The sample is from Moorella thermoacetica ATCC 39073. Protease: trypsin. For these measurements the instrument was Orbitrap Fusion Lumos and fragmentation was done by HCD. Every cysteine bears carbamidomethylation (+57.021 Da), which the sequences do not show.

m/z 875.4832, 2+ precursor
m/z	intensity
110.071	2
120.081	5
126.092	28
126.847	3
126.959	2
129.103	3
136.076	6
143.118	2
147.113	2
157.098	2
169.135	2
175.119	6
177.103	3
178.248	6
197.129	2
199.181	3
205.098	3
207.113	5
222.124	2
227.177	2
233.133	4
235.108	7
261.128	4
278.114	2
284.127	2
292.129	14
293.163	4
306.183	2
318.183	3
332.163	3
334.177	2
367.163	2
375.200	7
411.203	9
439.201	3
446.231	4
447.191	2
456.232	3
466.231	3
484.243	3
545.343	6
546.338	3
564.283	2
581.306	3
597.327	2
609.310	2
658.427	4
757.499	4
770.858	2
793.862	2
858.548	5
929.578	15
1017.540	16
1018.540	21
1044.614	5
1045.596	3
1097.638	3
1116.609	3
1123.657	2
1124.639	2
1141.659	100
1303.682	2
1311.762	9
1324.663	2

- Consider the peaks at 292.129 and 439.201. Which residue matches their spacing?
  The residue matching the gap of 147.072 is phenylalanine (F), residue mass 147.068.

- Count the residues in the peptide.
  Residue count: 16.

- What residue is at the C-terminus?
  R, arginine.

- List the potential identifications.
  YAGFK(ac)PDATVIVATVR, 90%

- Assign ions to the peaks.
  y11 at 1141.659, immonium K(ac)-NH3 at 126.092, y9 at 929.578, b3 at 292.129, a4 at 411.203, y12 at 1311.762, b2 at 235.108, y5 at 545.343, immonium Y at 136.076, y1 at 175.119, y10 at 1044.614, immonium F at 120.081, y8 at 858.548, a2 at 207.113, y6 at 658.427, y7 at 757.499, a5 at 581.306, internal-FK(ac) at 318.183, internal-PDATV at 484.243, internal-GF at 205.098, b4 at 439.201, internal-GF-CO at 177.103, internal-PDATVI at 597.327, y11-H2O at 1123.657, y11-NH3 at 1124.639, immonium K(ac) at 143.118, internal-PDA at 284.127, b5 at 609.310